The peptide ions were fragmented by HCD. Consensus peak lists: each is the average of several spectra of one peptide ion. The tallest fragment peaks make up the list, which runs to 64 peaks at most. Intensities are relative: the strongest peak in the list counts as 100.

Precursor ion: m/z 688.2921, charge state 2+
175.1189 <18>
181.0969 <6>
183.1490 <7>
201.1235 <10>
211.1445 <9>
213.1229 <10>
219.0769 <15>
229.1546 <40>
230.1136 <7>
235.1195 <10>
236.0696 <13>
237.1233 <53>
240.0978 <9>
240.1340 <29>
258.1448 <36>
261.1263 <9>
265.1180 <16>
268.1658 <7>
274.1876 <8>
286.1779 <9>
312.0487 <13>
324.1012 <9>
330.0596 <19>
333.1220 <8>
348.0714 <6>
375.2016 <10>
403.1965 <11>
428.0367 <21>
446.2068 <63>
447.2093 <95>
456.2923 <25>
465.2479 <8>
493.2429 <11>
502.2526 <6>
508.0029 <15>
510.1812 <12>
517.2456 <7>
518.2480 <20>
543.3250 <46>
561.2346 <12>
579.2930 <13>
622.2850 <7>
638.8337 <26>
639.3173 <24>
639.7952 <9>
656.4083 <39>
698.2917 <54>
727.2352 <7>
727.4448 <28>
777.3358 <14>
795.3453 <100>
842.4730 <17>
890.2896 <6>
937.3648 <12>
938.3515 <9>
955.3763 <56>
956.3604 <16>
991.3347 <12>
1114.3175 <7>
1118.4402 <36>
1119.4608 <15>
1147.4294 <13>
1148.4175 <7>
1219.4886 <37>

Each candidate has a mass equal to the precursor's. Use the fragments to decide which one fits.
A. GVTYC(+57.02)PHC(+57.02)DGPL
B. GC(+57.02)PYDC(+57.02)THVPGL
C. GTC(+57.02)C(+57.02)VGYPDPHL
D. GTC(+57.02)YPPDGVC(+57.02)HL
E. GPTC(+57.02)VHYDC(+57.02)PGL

A, sequence GVTYC(+57.02)PHC(+57.02)DGPL. The number of matched b and y ions is 10 for A, 2 for B, 0 for C, 0 for D and 3 for E.

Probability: 0.99
Peak annotations:
795.3453 → y7
955.3763 → y8
698.2917 → y6
229.1546 → y2
1219.4886 → y10
1118.4402 → y9
258.1448 → b3
240.1340 → b3-H2O
1119.4608 → y9 M+1
777.3358 → y7-H2O
1147.4294 → b10
937.3648 → y8-H2O
510.1812 → internal-PHC(+57.02)D
561.2346 → y5
403.1965 → b4-H2O
211.1445 → y2-H2O
286.1779 → y3
1148.4175 → b10 M+1
268.1658 → y3-H2O